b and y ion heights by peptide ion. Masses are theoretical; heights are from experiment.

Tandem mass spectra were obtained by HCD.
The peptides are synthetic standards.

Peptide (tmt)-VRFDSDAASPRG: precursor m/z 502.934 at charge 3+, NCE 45
232.140 : 2 (y2)
243.174 : 29 (b2 2+)
316.708 : 3 (b3 2+)
329.193 : 25 (y3)
329.239 : 22 (b1)
374.221 : 61 (b4 2+)
416.225 : 26 (y4)
417.737 : 4 (b5 2+)
475.251 : 100 (b6 2+)
485.340 : 2 (b2)
487.262 : 30 (y5)
510.769 : 30 (b7 2+)
546.288 : 18 (b8 2+)
558.299 : 61 (y6)
589.804 : 6 (b9 2+)
673.326 : 9 (y7)
747.435 : 2 (b4)
760.358 : 16 (y8)
875.385 : 5 (y9)
949.494 : 7 (b6)
1020.531 : 4 (b7)
1022.454 : 5 (y10)

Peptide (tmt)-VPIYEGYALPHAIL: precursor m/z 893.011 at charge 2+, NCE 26
329.239 : 34 (b1)
453.282 : 3 (y4)
539.375 : 2 (b3)
550.335 : 47 (y5)
663.419 : 5 (y6)
702.439 : 1 (b4)
728.895 : 2 (y13 2+)
734.456 : 2 (y7)
735.403 : 44 (b11 2+)
770.922 : 95 (b12 2+)
827.464 : 100 (b13 2+)
831.481 : 3 (b5)
888.503 : 2 (b6)
954.541 : 2 (y9)
1051.566 : 4 (b7)
1122.603 : 12 (b8)
1235.687 : 38 (b9)
1456.783 : 7 (y13)

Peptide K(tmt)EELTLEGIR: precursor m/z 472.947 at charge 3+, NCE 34
175.119 : 29 (y1)
308.679 : 9 (b3 2+)
345.224 : 61 (y3)
365.221 : 17 (b4 2+)
415.745 : 7 (b5 2+)
472.287 : 23 (b6 2+)
474.267 : 100 (y4)
487.308 : 8 (b2)
587.351 : 97 (y5)
616.350 : 41 (b3)
688.399 : 84 (y6)
729.434 : 17 (b4)
830.482 : 8 (b5)

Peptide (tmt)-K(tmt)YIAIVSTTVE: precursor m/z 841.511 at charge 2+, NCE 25
148.060 : 7 (y1)
247.129 : 11 (y2)
348.177 : 7 (y3)
449.224 : 8 (y4)
524.352 : 36 (b5 2+)
573.886 : 79 (b6 2+)
617.402 : 31 (b7 2+)
667.926 : 36 (b8 2+)
718.450 : 100 (b9 2+)
767.984 : 71 (b10 2+)
1047.697 : 10 (b5)
1146.765 : 16 (b6)
1233.797 : 7 (b7)

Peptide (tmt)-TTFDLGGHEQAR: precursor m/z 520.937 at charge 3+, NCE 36
175.119 : 24 (y1)
246.156 : 4 (y2)
320.662 : 18 (y5 2+)
331.218 : 6 (b1)
349.172 : 7 (y6 2+)
374.215 : 13 (y3)
377.683 : 9 (y7 2+)
432.266 : 23 (b2)
434.225 : 6 (y8 2+)
503.257 : 34 (y4)
579.334 : 16 (b3)
640.316 : 10 (y5)
658.328 : 2 (b10 2+)
694.361 : 100 (b4)
697.338 : 18 (y6)
754.359 : 47 (y7)
807.445 : 7 (b5)
864.466 : 10 (b6)
867.443 : 9 (y8)
921.488 : 18 (b7)
982.470 : 6 (y9)

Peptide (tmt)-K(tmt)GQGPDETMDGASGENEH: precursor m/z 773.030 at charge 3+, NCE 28
156.077 : 60 (y1)
285.119 : 11 (y2)
294.218 : 3 (b1 2+)
386.758 : 6 (b3 2+)
399.162 : 19 (y3)
415.268 : 3 (b4 2+)
521.308 : 48 (b6 2+)
528.205 : 3 (y4)
585.226 : 6 (y5)
585.830 : 17 (b7 2+)
587.428 : 3 (b1)
636.353 : 13 (b8 2+)
672.258 : 12 (y6)
701.874 : 17 (b9 2+)
759.387 : 100 (b10 2+)
787.898 : 15 (b11 2+)
800.317 : 30 (y8)
823.416 : 36 (b12 2+)
866.932 : 20 (b13 2+)
895.443 : 7 (b14 2+)
915.344 : 7 (y9)
959.964 : 39 (b15 2+)
1016.986 : 28 (b16 2+)
1081.507 : 96 (b17 2+)
1276.475 : 8 (y12)

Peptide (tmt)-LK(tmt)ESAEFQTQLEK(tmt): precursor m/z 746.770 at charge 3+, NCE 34
343.254 : 7 (b1)
350.760 : 6 (b2 2+)
376.276 : 57 (y1)
415.281 : 19 (b3 2+)
424.258 : 2 (y5 2+)
458.797 : 18 (b4 2+)
494.316 : 21 (b5 2+)
505.318 : 64 (y2)
558.837 : 100 (b6 2+)
618.402 : 71 (y3)
632.371 : 51 (b7 2+)
696.400 : 83 (b8 2+)
700.512 : 3 (b2)
746.461 : 74 (y4)
746.924 : 40 (b9 2+)
810.953 : 24 (b10 2+)
847.509 : 39 (y5)
867.496 : 7 (b11 2+)
916.587 : 3 (b4)
932.017 : 4 (b12 2+)
948.528 : 2 (y12 2+)
975.567 : 9 (y6)
987.624 : 4 (b5)
1116.667 : 12 (b6)
1122.636 : 6 (y7)
1251.678 : 2 (y8)
1263.735 : 6 (b7)
1391.793 : 4 (b8)
1409.747 : 1 (y10)

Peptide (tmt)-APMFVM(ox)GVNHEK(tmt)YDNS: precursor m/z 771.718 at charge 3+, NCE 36
301.207 : 73 (b1)
398.260 : 3 (b2)
529.301 : 46 (b3)
561.275 : 25 (y7 2+)
618.296 : 15 (y8 2+)
665.336 : 5 (b10 2+)
676.369 : 100 (b4)
696.341 : 12 (y10 2+)
729.857 : 7 (b11 2+)
775.437 : 68 (b5)
855.441 : 37 (y5)
892.927 : 3 (y13 2+)
922.473 : 8 (b6)
979.494 : 10 (b7)
984.484 : 39 (y6)
1006.974 : 5 (y15 2+)
1047.531 : 5 (b14 2+)
1078.563 : 7 (b8)
1121.542 : 19 (y7)
1192.606 : 3 (b9)
1235.585 : 15 (y8)
1329.665 : 3 (b10)
1391.675 : 3 (y10)

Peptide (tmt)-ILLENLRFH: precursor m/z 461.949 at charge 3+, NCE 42
156.077 : 36 (y1)
303.145 : 13 (y2)
343.254 : 100 (b1)
343.690 : 2 (y5 2+)
456.338 : 90 (b2)
459.246 : 7 (y3)
541.350 : 6 (b7 2+)
569.422 : 22 (b3)
572.330 : 8 (y4)
686.373 : 14 (y5)
698.465 : 9 (b4)
812.508 : 5 (b5)
815.416 : 10 (y6)
928.500 : 3 (y7)

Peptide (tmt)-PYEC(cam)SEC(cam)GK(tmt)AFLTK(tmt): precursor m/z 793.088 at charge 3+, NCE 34
376.276 : 100 (y1)
477.323 : 51 (y2)
490.286 : 28 (b2)
583.389 : 16 (y6 2+)
590.407 : 44 (y3)
611.900 : 29 (y7 2+)
619.329 : 41 (b3)
691.915 : 45 (y8 2+)
737.476 : 48 (y4)
756.436 : 13 (y9 2+)
779.360 : 16 (b4)
785.376 : 65 (b9 2+)
799.952 : 27 (y10 2+)
808.513 : 43 (y5)
820.894 : 37 (b10 2+)
866.392 : 10 (b5)
879.968 : 43 (y11 2+)
894.428 : 47 (b11 2+)
944.489 : 17 (y12 2+)
950.971 : 24 (b12 2+)
995.434 : 11 (b6)
1026.021 : 14 (y13 2+)

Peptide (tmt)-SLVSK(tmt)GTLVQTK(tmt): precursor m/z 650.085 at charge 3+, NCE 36
317.202 : 50 (b1)
376.276 : 75 (y1)
430.286 : 50 (b2)
477.323 : 75 (y2)
487.326 : 50 (b5 2+)
515.837 : 25 (b6 2+)
529.355 : 50 (b3)
566.361 : 100 (b7 2+)
605.382 : 100 (y3)
622.903 : 100 (b8 2+)
672.437 : 75 (b9 2+)
704.450 : 50 (y4)
710.450 : 50 (y9 2+)
736.466 : 50 (b10 2+)
759.985 : 25 (y10 2+)
816.527 : 25 (y11 2+)
817.534 : 25 (y5)
975.604 : 25 (y7)